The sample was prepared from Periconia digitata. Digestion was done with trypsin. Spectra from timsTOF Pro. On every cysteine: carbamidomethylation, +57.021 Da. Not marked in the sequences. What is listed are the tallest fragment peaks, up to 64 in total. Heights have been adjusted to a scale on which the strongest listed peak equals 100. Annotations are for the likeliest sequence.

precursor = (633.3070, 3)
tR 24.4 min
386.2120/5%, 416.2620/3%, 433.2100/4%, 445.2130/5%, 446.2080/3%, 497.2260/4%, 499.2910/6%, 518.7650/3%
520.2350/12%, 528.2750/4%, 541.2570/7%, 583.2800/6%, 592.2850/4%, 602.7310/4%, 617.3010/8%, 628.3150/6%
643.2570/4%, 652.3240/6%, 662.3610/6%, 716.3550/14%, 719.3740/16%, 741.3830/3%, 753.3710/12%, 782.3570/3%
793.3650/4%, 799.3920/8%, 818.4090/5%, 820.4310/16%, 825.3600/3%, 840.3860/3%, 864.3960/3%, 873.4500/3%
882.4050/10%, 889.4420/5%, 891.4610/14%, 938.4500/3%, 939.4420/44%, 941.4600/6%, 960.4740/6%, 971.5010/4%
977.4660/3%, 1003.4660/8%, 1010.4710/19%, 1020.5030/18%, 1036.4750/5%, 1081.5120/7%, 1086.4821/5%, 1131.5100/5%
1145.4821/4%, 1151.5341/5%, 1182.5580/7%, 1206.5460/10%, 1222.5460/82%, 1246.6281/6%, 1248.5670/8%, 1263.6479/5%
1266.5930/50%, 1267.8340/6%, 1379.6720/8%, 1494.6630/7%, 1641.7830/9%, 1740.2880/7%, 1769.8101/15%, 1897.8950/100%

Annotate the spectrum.
y9-NH3++ = 497.2260, b4 = 520.2350, y10++ = 541.2570, y5 = 652.3240, b6 = 716.3550, y6 = 753.3710, b7-H2O = 799.3920, y7-H2O = 864.3960, y7 = 882.4050, y8 = 939.4420, b9-H2O = 941.4600, y9 = 1010.4710, y10 = 1081.5120, y11 = 1182.5580, y16 = 1769.8101, p = 1897.8950

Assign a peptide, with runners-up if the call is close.
KEFDPVTAAGETFDKDK
Probability: 99%
Another precursor seems to contribute: LMEATGYLPNR/2 at m/z 632.81, with y3 = 386.2120, y4 = 499.2910, y5 = 662.3610, y6 = 719.3740, y8 = 891.4610, y9 = 1020.5030, y10 = 1151.5341